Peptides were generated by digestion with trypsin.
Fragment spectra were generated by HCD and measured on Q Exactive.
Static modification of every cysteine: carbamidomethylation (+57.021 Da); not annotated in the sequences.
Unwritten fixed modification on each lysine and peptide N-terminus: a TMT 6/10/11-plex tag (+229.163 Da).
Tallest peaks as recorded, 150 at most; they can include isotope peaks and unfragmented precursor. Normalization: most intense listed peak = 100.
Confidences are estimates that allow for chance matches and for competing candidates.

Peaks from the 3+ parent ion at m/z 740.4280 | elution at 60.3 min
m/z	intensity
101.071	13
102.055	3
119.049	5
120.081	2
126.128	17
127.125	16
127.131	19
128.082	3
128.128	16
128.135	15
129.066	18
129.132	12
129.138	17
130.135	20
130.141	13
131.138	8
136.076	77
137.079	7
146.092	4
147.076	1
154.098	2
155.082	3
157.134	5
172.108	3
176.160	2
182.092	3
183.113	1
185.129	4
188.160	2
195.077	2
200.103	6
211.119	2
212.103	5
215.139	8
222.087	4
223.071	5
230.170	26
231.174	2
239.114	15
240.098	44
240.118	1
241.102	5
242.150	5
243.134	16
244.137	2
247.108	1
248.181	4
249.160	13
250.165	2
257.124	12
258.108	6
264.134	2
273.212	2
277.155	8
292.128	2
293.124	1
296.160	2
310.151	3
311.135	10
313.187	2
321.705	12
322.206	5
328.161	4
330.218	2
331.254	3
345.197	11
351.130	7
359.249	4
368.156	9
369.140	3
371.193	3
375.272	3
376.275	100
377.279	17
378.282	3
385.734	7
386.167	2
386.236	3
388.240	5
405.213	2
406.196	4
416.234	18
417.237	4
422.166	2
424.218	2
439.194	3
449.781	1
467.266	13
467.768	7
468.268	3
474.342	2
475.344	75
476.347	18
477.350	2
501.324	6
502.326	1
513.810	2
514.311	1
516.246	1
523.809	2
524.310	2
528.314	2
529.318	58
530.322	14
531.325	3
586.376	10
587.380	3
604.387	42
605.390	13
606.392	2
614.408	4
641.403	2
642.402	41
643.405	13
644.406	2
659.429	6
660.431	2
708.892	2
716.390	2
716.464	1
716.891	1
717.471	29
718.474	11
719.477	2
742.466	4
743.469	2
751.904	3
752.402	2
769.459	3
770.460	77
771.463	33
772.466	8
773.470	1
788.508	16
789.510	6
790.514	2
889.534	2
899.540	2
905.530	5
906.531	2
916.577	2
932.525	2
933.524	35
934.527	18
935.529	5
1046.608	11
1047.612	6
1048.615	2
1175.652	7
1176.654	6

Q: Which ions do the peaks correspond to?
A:
imm(Q)	101.071
imm(E)	102.055
reporter	126.128
reporter	127.125
reporter	127.131
reporter	128.128
reporter	128.135
reporter	129.132
reporter	129.138
reporter	130.135
reporter	130.141
reporter	131.138
imm(Y)	136.076
imm(Y) M+1	137.079
AL-CO internal	157.134
QA-CO internal	172.108
AL internal	185.129
QA internal	200.103
LE-CO internal	215.139
tag ion	230.170
tag ion M+1	231.174
EQ-H2O internal	240.098
EQ-H2O internal M+1	241.102
LQ internal	242.150
LE internal	243.134
LE internal M+1	244.137
YL-CO internal	249.160
YL-CO internal M+1	250.165
QQ internal	257.124
EQ internal	258.108
QY-CO internal	264.134
YL internal	277.155
QY internal	292.128
QAL internal	313.187
QQA internal	328.161
b1	345.197
y1-NH3	359.249
EQQ-H2O internal	368.156
LEQ internal	371.193
y1	376.275
y1 M+1	377.279
y1 M+2	378.282
EQQ internal	386.167
a2	388.240
LQY internal	405.213
YLE internal	406.196
b2	416.234
b2 M+1	417.237
y6-H2O 2+	449.781
y2	475.344
y2 M+1	476.347
y2 M+2	477.350
a3	501.324
a3 M+1	502.326
y7-H2O 2+	513.810
y7-H2O 2+ M+1	514.311
b3	529.318
b3 M+1	530.322
b3 M+2	531.325
y3-H2O	586.376
y3-H2O M+1	587.380
y3	604.387
y3 M+1	605.390
y3 M+2	606.392
a4	614.408
b4	642.402
b4 M+1	643.405
b4 M+2	644.406
y4	717.471
y4 M+1	718.474
y4 M+2	719.477
a5	742.466
a5 M+1	743.469
b5	770.460
b5 M+1	771.463
b5 M+2	772.466
b5 M+3	773.470
y5	788.508
y5 M+1	789.510
y5 M+2	790.514
y6-NH3	899.540
a6	905.530
a6 M+1	906.531
b6	933.524
b6 M+1	934.527
b6 M+2	935.529
b7	1046.608
b7 M+1	1047.612
b7 M+2	1048.615
b8	1175.652
b8 M+1	1176.654

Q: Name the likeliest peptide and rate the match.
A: DALLQYLEQQALEVK [almost certain, 99%]

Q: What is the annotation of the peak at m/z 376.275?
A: Assignment for m/z 376.275: y1, i.e. the last residue (K), charge 1+.

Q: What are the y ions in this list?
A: y1, y2, y3, y4 and y5.

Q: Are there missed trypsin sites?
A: None.

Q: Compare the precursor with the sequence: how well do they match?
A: The computed m/z is 740.4278; the error is therefore +0.3 ppm.